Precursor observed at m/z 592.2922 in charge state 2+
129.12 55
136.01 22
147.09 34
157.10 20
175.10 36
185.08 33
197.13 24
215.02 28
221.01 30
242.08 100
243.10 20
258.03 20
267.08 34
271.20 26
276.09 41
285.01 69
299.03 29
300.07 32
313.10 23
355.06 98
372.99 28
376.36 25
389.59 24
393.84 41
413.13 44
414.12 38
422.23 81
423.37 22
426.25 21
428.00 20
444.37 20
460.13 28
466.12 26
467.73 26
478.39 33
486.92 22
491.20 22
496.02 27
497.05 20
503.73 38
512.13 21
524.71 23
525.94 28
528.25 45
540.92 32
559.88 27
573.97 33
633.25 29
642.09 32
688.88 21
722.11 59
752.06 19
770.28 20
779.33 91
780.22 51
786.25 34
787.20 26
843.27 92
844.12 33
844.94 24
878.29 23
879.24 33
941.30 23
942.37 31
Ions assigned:
147.09: y1
276.09: y2
413.13: y3
786.25: y6
393.84: y6²⁺
843.27: y7
422.23: y7²⁺
942.37: y8
528.25: y9²⁺
242.08: b3
313.10: a4
129.12: b2 or y1-H2O
844.12: y7 M+1
ID: AGLVGPEM(ox)HEK (99%)
Molecular formula: C50H82N14O17S
Theoretical neutral mass: 1182.5703 Da
Precursor error: -0.4 ppm
Explained intensity: 29%
Backbone bonds with an ion: 7 of 10
Order not shown by the fragments: A1-G2, P6-M8

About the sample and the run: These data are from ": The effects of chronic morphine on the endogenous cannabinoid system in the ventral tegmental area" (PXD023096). Origin (species): Rattus norvegicus. Experimental condition: strain: Sprague Dawley; material: ventral tegmental area tissue; extract: RIPA lysate, SDS-PAGE in-gel trypsin digest. The data come from Orbitrap Fusion Lumos. Fragment tolerance: 0.5 m/z.